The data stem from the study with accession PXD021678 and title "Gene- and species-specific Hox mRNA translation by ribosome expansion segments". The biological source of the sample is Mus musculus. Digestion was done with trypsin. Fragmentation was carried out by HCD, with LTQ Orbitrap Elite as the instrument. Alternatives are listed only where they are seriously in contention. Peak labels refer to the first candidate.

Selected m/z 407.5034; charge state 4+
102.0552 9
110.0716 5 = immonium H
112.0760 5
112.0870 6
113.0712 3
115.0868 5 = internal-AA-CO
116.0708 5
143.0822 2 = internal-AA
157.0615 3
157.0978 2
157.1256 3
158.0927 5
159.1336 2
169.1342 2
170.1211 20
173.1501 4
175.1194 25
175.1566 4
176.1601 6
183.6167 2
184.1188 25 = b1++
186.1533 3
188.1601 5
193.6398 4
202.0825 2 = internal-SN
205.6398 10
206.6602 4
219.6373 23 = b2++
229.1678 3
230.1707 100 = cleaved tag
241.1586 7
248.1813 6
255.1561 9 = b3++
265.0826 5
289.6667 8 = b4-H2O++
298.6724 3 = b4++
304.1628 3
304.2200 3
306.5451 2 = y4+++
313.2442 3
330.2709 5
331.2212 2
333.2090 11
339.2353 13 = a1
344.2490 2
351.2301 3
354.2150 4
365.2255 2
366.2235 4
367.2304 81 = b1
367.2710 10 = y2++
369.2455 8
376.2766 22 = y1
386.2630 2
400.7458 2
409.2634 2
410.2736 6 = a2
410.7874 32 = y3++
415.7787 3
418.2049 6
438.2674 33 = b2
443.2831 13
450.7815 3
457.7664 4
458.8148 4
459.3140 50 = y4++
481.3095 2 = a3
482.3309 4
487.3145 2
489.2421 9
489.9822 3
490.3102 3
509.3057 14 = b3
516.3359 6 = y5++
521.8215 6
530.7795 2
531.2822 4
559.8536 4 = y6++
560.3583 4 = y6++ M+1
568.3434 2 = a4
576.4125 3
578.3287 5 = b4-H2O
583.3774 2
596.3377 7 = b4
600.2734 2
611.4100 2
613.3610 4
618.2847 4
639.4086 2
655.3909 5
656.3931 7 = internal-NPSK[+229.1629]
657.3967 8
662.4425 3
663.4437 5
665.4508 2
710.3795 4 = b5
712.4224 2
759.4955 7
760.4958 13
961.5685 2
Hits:
1) [+229.1629]-HAASNPSK[+229.1629]K[+229.1629], 0.99
Modified residues: a TMT 6/10/11-plex tag on the N-terminus, a TMT 6/10/11-plex tag on K8 and a TMT 6/10/11-plex tag on K9
Theoretical neutral mass: 1625.9822 Da
Backbone bonds with an ion: 8 of 8
Residues the ladder does not order: none